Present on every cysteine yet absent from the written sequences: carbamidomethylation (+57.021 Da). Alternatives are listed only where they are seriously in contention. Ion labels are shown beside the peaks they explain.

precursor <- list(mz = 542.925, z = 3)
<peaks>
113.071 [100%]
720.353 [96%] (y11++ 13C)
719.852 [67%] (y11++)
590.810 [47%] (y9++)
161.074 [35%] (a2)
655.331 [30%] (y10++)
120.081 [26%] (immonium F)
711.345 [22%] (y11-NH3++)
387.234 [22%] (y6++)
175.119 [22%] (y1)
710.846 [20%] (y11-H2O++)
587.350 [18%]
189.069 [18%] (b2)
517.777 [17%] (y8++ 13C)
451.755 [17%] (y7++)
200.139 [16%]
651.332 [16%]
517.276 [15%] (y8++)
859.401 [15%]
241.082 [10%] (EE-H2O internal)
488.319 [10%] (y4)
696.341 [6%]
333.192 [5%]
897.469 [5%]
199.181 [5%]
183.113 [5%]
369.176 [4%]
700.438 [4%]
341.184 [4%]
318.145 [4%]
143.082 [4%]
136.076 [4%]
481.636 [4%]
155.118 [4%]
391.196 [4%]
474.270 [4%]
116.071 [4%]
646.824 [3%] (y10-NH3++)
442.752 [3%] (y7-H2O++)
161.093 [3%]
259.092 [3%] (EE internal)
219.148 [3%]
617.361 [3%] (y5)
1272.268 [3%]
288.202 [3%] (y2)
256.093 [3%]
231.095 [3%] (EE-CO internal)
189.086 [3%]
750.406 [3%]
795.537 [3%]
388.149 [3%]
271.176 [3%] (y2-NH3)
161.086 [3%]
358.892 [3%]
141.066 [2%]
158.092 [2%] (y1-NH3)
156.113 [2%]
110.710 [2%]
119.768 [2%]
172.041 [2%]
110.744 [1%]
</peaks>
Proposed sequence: GMEEFMERESLLR (0.99)
Explained intensity: 64%
Cleavages seen: 10 of 12
Source protein: Bone morphogenetic protein 15 (BMP15, O95972)
Taxon: Homo sapiens
Stretches of unproven order: G1-M2, S10-L11

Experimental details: Sample source (organism): Homo sapiens. Digestion of the proteins employed trypsin. Fragmentation | HCD.